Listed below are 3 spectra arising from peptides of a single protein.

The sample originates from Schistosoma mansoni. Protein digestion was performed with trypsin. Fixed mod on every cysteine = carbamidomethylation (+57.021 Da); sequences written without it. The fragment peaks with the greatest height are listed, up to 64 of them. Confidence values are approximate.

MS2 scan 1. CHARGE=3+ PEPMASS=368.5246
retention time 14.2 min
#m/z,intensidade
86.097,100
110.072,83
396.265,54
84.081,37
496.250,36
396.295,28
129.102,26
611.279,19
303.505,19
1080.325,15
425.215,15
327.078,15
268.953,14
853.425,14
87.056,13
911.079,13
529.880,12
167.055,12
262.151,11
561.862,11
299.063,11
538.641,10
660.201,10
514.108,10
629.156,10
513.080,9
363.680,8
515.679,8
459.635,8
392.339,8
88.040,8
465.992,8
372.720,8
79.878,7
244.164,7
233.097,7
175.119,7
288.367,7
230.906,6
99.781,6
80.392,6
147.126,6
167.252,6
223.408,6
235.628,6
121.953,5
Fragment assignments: y1 at 175.119; y2 at 262.151; y3 at 425.215; y4 at 496.250; y5 at 611.279; y7 at 853.425; Imm-K-NH3 at 84.081; Imm-L/I at 86.097; Imm-N at 87.056; Imm-D at 88.040; Imm-H at 110.072
Likeliest peptide: IHNKDAYSR
Probability correct: 99%

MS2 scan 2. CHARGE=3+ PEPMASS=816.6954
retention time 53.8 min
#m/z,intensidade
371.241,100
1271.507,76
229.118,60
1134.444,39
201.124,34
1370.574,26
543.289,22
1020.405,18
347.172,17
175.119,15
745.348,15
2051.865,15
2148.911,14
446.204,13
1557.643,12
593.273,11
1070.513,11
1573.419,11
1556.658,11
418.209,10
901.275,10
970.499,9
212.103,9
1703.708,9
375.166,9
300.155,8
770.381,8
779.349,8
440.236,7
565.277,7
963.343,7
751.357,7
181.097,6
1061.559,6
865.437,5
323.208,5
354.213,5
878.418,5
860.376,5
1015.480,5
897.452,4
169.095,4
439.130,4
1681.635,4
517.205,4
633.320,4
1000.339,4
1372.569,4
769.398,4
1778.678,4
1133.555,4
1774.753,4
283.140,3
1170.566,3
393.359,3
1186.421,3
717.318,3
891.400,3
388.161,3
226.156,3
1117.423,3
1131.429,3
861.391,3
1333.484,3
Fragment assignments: y1 at 175.119; y3 at 371.241; y5 at 543.289; y8 at 860.376; y9 at 1020.405; y10 at 1134.444; y11 at 1271.507; y12 at 1370.574; y13 at 1556.658; y15 at 1774.753; y18 at 2051.865; y19 at 2148.911; b2 at 229.118; b3 at 300.155; b8 at 745.348; y3-NH3 at 354.213; y10-NH3 at 1117.423; a2 at 201.124; internal-AP at 169.095; internal-PGG at 212.103; internal-APGG at 283.140; internal-PGGY at 375.166; internal-PGGYA at 446.204; internal-PGGYAF at 593.273
Likeliest peptide: VEAPGGYAFWVHNCDSDGDPVR
Probability correct: 99%

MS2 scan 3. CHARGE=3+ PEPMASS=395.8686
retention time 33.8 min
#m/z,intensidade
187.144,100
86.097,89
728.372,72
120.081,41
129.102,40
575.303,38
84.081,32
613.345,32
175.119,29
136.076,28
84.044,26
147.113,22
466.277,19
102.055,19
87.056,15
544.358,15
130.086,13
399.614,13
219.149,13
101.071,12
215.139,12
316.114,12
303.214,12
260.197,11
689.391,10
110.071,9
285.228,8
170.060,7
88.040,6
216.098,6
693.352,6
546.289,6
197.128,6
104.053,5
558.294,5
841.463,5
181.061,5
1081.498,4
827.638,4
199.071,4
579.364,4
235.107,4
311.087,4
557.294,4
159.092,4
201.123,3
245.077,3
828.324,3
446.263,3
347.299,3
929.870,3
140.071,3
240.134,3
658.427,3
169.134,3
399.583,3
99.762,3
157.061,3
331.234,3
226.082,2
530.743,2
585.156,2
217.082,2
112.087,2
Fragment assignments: y1 at 175.119; y2 at 303.214; y3 at 466.277; y4 at 613.345; y5 at 728.372; y6 at 841.463; b2-H2O at 226.082; a1 at 87.056; a2 at 216.098; Imm-E-H2O at 84.044; Imm-K-NH3 at 84.081; Imm-L/I at 86.097; Imm-D at 88.040; Imm-E at 102.055; Imm-R-NH3 at 112.087; Imm-F at 120.081; Imm-Y at 136.076
Likeliest peptide: NETIDFYKR
Probability correct: 95%

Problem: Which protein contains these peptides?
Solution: Glyoxalase domain-containing protein 4 (A0A3Q0KBH1).

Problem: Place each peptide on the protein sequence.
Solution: NETIDFYKR (17-25), IHNKDAYSR (91-99), VEAPGGYAFWVHNCDSDGDPVR (117-138).

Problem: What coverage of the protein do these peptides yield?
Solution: 40 of 294 amino acid residues (14%).